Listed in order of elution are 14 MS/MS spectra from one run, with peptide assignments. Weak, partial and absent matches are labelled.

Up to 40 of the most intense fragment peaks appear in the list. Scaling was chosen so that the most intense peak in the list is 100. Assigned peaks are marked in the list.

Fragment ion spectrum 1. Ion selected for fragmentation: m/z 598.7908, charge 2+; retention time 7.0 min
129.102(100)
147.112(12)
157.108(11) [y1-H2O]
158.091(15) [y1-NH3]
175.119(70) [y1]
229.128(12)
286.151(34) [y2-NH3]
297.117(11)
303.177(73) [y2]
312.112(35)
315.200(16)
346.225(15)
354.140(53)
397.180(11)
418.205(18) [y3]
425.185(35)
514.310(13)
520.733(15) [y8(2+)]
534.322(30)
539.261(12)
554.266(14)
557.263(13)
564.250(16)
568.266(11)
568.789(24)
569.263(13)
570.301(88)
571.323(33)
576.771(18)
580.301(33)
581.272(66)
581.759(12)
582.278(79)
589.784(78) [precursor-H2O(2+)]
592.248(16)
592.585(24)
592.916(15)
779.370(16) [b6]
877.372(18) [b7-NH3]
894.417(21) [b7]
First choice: RRTYSDDQR (confidence 75%)
Observed mass: 1195.567 Da

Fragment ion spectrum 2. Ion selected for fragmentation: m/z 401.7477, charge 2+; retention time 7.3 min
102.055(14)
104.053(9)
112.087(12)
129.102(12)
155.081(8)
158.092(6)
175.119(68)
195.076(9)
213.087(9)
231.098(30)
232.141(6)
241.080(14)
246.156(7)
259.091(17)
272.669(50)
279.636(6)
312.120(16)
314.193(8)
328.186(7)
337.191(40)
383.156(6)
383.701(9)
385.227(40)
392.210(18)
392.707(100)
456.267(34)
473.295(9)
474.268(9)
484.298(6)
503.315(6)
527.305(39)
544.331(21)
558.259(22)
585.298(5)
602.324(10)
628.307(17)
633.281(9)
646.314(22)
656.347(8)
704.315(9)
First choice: none found
Observed mass: 801.481 Da

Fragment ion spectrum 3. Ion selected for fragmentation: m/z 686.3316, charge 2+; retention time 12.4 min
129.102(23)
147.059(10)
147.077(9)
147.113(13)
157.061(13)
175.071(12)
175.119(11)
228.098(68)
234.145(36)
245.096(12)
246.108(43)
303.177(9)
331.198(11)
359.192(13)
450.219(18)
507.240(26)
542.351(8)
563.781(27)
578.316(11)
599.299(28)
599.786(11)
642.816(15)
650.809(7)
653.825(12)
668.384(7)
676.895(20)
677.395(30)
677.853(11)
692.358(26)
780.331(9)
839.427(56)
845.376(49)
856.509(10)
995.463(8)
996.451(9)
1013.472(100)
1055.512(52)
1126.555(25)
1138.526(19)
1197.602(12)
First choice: no confident match
Observed mass: 1370.649 Da

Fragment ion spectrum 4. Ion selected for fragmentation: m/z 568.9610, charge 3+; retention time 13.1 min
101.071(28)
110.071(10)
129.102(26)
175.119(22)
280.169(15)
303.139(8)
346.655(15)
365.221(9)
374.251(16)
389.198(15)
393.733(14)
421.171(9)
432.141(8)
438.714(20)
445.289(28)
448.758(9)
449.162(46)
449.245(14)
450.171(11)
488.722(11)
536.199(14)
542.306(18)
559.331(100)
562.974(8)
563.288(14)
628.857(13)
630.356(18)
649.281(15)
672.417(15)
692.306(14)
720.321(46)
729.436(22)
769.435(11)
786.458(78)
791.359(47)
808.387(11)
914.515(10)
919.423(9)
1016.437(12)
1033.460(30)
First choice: no reliable match
Observed mass: 1703.861 Da

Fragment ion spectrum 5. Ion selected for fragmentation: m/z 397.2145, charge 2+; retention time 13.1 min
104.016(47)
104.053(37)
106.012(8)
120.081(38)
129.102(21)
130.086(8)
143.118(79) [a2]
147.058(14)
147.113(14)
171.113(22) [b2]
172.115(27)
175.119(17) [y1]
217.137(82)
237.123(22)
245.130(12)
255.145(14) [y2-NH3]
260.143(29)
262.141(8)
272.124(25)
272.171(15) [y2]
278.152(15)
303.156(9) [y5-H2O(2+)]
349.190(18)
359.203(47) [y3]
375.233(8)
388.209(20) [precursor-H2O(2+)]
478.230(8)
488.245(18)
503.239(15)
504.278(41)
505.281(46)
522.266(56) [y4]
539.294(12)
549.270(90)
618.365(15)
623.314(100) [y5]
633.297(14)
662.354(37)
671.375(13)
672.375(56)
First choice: GLTYSPR (confidence 90%)
Molecular formula: C35H56N10O11; Backbone bonds with an ion: 5 of 6; Protein: Restriction modification system DNA specificity domain (Amuc_1914, B2UNL1); Taxon: Akkermansia muciniphila; Observed mass: 792.414 Da

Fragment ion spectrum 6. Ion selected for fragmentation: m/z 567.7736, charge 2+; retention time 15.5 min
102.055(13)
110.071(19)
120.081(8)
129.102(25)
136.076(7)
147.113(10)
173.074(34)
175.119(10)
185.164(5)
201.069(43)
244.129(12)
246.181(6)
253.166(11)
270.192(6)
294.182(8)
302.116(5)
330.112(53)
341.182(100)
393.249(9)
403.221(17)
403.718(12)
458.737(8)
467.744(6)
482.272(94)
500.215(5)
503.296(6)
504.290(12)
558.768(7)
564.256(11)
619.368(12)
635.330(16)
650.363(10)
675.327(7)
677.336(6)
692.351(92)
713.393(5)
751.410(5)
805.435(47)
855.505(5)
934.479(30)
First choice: unassigned
Observed mass: 1133.533 Da

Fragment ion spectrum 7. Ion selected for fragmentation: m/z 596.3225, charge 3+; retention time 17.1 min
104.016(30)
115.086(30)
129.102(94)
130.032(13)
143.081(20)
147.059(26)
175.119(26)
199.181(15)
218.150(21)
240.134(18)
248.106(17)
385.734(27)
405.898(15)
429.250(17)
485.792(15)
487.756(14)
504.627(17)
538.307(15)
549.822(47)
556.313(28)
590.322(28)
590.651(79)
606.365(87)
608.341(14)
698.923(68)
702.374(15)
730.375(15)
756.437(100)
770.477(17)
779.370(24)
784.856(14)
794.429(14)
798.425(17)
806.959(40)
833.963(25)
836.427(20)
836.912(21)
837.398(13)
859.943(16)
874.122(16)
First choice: no confident match
Observed mass: 1785.946 Da

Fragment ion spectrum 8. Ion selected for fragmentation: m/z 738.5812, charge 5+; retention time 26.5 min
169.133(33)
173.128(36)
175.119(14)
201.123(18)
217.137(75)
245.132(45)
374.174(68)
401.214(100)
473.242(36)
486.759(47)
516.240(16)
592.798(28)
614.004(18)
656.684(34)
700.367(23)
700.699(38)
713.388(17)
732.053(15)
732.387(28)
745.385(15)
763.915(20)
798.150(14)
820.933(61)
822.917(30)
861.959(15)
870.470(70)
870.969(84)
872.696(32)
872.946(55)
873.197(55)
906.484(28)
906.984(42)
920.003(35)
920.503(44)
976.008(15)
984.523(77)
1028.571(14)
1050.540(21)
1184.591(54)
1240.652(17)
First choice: no reliable match
Observed mass: 3687.870 Da

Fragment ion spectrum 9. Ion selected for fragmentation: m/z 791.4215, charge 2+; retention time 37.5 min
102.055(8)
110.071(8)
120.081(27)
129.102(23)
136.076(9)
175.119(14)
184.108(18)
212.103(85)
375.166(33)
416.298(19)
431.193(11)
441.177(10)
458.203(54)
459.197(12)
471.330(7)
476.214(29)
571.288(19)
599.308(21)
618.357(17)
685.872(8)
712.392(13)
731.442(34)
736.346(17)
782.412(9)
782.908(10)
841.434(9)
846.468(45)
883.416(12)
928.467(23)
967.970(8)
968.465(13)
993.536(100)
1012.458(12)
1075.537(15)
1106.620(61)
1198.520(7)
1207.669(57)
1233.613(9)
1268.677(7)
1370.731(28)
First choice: unassigned
Observed mass: 1580.828 Da
A peptide near this m/z would explain some peaks: DRMGYLFEEGTFSEIGMHVR, 3+, precursor 792.04. Ions: y1 175.119, y5 599.308, y6 712.392, b6 736.346, y7 841.434, b7 883.416, y8 928.467, b8 1012.458, y9 1075.537, b10 1198.520

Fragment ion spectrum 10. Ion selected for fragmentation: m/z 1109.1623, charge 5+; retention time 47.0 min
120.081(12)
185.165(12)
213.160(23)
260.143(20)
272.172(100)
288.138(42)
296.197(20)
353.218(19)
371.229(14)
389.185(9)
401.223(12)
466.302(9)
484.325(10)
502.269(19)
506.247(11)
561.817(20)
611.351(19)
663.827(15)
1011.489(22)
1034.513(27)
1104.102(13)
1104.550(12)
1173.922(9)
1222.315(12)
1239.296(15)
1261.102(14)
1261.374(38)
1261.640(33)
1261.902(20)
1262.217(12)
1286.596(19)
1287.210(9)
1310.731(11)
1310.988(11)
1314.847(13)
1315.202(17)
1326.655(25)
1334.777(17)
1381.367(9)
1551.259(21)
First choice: not identified
Observed mass: 5540.775 Da

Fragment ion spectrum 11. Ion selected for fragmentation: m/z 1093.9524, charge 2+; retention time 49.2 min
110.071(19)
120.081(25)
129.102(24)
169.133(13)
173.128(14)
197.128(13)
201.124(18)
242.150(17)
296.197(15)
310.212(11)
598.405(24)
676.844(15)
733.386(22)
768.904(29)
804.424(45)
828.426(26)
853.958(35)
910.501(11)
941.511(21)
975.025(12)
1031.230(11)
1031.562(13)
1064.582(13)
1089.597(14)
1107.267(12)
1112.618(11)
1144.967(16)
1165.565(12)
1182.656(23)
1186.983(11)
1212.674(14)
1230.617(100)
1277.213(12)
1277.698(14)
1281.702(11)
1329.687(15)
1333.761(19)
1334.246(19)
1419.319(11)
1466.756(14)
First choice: no confident match
Observed mass: 2185.890 Da

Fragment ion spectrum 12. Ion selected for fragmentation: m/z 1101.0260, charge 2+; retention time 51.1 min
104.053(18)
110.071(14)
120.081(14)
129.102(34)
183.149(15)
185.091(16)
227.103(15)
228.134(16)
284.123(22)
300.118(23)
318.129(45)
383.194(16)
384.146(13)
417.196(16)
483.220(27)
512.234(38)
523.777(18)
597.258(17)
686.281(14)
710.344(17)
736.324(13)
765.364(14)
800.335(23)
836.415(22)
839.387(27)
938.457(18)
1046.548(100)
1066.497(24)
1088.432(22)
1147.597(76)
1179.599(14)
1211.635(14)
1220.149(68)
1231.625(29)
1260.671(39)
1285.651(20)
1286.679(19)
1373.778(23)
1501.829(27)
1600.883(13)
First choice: no peptide assigned
Observed mass: 2200.037 Da

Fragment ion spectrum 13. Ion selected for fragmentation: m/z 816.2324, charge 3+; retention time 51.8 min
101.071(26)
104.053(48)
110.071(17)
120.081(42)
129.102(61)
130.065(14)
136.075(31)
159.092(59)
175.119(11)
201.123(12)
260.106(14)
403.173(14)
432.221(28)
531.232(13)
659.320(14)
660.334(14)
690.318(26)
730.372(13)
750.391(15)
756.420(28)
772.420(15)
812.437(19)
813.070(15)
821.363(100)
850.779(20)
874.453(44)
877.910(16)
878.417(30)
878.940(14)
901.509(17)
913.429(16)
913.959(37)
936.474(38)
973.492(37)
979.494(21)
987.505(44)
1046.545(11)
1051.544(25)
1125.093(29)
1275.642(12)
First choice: unknown
Observed mass: 2445.675 Da

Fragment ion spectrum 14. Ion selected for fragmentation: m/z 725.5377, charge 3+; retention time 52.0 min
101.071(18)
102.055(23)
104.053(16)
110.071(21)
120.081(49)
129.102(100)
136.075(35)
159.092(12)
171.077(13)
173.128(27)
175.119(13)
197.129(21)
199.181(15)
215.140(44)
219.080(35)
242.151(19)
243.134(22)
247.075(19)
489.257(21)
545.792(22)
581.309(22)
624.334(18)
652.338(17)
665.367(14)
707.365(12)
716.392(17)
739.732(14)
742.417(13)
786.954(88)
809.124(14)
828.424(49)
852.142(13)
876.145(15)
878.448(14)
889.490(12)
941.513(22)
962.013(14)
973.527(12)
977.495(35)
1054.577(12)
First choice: not identified
Observed mass: 2173.591 Da

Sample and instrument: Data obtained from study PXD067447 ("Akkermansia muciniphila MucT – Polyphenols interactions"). Organism(s): Akkermansia muciniphila ATCC BAA-835. Conditions of this sample: strain: MucT (ATCC BAA-835); material: cells; medium: basal medium; treatment: vehicle control; time: 21 h. Peptides were produced with trypsin as the protease. Measured on Orbitrap Exploris 480 (HCD).